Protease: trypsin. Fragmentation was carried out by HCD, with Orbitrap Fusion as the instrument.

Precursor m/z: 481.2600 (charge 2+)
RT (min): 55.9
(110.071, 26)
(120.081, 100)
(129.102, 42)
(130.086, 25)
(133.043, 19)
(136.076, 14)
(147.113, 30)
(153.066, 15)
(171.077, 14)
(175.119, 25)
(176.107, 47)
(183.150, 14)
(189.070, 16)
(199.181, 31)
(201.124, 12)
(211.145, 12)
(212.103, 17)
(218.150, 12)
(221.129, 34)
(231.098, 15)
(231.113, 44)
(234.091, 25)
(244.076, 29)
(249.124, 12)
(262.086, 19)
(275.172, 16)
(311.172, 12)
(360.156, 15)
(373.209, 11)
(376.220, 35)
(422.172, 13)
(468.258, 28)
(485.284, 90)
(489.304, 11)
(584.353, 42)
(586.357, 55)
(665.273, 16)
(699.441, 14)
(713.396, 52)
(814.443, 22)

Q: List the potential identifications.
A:
* FTEVPNVR | firm, 99%

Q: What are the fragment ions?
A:
- Imm-F, 120.081
- y4, 485.284
- y6, 713.396
- b2-H2O, 231.113
- y5, 584.353
- a2, 221.129
- y4-NH3, 468.258
- y1, 175.119
- y7, 814.443
- PN internal, 212.103
- b3-H2O, 360.156
- TE internal, 231.098
- VPN internal, 311.172
- b2, 249.124
Likely also present: C[+57.0215]TLPLTGAK [z=2] - y1 147.113, y2 218.150, b2 262.086, y3 275.172, y4 376.220, y5 489.304, y6 586.357, y7 699.441